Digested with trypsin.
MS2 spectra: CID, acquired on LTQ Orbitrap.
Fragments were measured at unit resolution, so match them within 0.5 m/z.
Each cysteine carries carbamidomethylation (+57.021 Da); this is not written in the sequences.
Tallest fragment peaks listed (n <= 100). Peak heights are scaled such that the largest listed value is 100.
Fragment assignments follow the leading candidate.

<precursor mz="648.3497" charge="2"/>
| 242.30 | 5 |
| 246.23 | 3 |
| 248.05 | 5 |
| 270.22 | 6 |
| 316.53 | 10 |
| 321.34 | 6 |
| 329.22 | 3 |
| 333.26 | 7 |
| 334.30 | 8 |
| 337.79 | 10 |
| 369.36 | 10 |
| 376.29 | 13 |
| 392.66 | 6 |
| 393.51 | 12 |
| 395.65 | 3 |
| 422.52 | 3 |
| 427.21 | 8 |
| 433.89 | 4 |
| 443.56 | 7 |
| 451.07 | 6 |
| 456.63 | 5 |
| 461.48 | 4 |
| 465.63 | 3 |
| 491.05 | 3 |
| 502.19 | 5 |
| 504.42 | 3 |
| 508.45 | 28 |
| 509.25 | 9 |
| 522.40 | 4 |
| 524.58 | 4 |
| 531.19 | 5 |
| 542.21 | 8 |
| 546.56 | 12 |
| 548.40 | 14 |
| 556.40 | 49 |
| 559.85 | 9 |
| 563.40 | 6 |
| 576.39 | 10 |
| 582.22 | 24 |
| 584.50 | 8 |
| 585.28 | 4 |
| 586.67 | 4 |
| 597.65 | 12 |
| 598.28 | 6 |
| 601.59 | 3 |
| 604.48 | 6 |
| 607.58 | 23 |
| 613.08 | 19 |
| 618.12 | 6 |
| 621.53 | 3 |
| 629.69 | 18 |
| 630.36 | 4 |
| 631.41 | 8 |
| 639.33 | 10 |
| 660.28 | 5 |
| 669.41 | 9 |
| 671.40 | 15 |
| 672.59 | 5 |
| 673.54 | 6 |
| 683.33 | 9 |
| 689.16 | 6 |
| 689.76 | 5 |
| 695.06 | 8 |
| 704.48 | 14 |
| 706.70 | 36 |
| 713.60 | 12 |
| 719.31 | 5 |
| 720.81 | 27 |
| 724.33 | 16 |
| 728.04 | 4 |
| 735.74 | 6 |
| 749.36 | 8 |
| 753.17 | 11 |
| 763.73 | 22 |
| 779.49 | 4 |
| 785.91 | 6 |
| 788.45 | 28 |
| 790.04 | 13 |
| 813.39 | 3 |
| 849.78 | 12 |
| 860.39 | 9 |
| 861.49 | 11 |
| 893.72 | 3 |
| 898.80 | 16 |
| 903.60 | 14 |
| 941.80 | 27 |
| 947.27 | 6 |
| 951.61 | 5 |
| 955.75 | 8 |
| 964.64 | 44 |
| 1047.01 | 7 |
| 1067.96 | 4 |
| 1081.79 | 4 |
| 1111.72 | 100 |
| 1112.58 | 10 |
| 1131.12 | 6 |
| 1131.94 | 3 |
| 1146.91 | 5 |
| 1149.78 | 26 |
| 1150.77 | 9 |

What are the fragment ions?
393.51 y_3 +FVK | 508.45 y_4 +D | 607.58 y_5 +V | 849.78 y_7 +EL | 964.64 y_8 +D | 1111.72 y_9 +F | 556.40 y_9++ | 613.08 y_10++ +L | 576.39 b_5 | 788.45 b_7 +LV | 903.60 b_8 +D | 1149.78 b_10 +FV | 671.40 b_6-H2O | 548.40 a_5 | 672.59 b_6-H2O 13C | 1112.58 y_9 13C | 1150.77 b_10 13C

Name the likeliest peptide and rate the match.
ALFDELVDFVK 99%

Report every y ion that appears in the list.
y3, y4, y5, y7, y8, y9 and y10.

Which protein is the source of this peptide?
Nitrilotriacetate monooxygenase (A4A59_03695, A0A154ICL0, Rhizobium leguminosarum), residues 339 to 349; number of other genes with the same peptide: 3.

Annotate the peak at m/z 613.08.
At m/z 613.08 the ion is y_10++, which denotes the last 10 residues (LFDELVDFVK), charge 2+.

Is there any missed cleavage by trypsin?
Count: 0.